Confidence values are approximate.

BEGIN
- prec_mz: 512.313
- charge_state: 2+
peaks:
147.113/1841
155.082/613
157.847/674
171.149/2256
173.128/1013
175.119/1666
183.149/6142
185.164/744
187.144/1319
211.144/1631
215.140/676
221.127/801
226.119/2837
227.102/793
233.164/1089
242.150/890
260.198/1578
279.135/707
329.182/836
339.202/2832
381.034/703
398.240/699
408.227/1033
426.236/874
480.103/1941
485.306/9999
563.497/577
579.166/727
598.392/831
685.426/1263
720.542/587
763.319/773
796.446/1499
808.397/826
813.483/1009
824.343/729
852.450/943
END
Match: PLQSIPQLK 99%
Chemical formula: C47H82N12O13 | Calculated monoisotopic mass: 1022.6124 Da | Explained intensity: 64% | Backbone bonds with an ion: 6 of 8 | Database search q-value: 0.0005 | Protein: DnaJ homolog subfamily C member 13 (DNAJC13, O75165) | Residues: 1019-1027 | Neutral mass: 1022.611 Da
Fragment annotation: 147.113 -> y1; 183.149 -> a2; 211.144 -> b2; 226.119 -> internal-PQ; 242.150 -> internal-LQ; 260.198 -> y2; 329.182 -> internal-LQS; 339.202 -> b3; 398.240 -> y7-H2O^2; 408.227 -> b4-H2O; 426.236 -> b4; 485.306 -> y4; 598.392 -> y5; 685.426 -> y6; 796.446 -> y7-NH3; 813.483 -> y7

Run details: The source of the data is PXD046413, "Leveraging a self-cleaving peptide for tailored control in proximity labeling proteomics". Source organism: Homo sapiens. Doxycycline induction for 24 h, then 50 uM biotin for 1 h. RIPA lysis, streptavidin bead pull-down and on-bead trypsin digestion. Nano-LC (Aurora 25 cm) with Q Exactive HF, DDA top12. For digestion, trypsin was used. For these measurements the instrument was Q Exactive HF. Peaks come from MaxQuant's processed lists, in which most multiply charged fragments are given as 1+.